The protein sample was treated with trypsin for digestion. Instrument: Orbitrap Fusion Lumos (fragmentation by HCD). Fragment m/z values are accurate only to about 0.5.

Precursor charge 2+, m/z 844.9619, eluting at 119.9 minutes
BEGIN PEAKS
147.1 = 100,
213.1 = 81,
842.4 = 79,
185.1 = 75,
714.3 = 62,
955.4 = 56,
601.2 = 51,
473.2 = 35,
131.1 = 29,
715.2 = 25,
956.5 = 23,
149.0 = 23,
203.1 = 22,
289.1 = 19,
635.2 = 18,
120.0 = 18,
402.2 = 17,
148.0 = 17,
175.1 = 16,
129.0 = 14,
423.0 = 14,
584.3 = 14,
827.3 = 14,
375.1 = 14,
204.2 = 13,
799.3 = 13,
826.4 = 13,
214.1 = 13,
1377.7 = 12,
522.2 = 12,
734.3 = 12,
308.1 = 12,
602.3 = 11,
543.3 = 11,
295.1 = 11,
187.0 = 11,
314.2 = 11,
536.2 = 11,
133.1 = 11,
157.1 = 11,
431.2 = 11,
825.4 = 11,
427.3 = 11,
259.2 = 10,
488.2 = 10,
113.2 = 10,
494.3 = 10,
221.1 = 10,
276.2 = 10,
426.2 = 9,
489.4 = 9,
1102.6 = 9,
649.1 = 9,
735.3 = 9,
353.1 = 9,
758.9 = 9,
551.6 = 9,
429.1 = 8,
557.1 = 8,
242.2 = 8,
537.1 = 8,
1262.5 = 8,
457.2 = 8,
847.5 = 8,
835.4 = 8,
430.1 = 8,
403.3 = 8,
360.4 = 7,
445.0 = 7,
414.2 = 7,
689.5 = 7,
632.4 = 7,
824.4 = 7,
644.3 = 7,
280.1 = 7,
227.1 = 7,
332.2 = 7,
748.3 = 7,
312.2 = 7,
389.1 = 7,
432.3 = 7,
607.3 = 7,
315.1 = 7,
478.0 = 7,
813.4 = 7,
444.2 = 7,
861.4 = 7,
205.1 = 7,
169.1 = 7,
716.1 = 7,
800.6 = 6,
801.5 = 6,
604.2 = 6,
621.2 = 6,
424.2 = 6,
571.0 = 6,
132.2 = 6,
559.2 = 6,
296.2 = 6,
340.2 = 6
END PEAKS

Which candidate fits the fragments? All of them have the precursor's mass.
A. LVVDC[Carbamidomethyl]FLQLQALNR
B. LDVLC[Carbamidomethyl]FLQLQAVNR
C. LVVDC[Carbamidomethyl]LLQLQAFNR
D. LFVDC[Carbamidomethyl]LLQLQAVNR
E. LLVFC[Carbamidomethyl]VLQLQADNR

Option: A; peptide: LVVDC[Carbamidomethyl]FLQLQALNR.

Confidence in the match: 0.99
Annotated peaks: 175.1 y1; 289.1 y2; 402.2 y3; 473.2 y4; 601.2 y5; 714.3 y6; 842.4 y7; 955.4 y8; 1102.6 y9; 1262.5 y10; 1377.7 y11; 689.5 y11^2+; 213.1 b2; 312.2 b3; 427.3 b4; 734.3 b6; 847.5 b7; 157.1 y1-18; 584.3 y5-17; 185.1 a2; 559.2 a5; 120.0 imm F; 602.3 y5 M+1; 715.2 y6 M+1; 956.5 y8 M+1